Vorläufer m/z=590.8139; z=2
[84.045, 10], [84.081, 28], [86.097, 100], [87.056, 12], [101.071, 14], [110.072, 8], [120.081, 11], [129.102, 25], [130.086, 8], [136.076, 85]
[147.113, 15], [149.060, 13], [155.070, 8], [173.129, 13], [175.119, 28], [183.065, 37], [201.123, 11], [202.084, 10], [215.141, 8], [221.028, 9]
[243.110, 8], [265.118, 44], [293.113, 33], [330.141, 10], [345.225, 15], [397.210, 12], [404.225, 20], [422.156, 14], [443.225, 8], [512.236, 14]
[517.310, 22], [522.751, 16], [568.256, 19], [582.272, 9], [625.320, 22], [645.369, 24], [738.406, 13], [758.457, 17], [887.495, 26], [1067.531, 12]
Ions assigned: 147.113: y1, 397.210: y3, 512.236: y4, 625.320: y5, 738.406: y6, 1067.531: y9, 201.123: b2, 443.225: b4, 129.102: y1-18, 130.086: y1-17, 173.129: a2, 330.141: internal SNQ, 84.045: Q-17 immonium, 84.081: K-17 immonium, 86.097: L/I immonium, 87.056: N immonium, 101.071: Q immonium, 136.076: Y immonium
Top hit: ISNQIIDSYK - very strong
Modifications: none
Precursor error: -0.3 ppm
Intensity explained: 51%
Cleavages seen: 7 of 9
Protein: E3 ubiquitin-protein ligase linker protein MMS1 (MMS1, Q06211)
Protein positions: 1040-1049
Organism: Saccharomyces cerevisiae
Precursor neutral mass: 1179.613 Da

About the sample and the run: The sample was taken from Saccharomyces cerevisiae. Conditions of this sample: strain: BY4741; material: anti-HA immunoprecipitate of cell lysate; genotype: rub1 deletion expressing HA-tagged yeast Rub1; treatment: anti-HA immunoprecipitation; medium: YPD; extract: in-gel tryptic digest. Enzyme: trypsin. How were the spectra acquired? On Q Exactive HF, using HCD.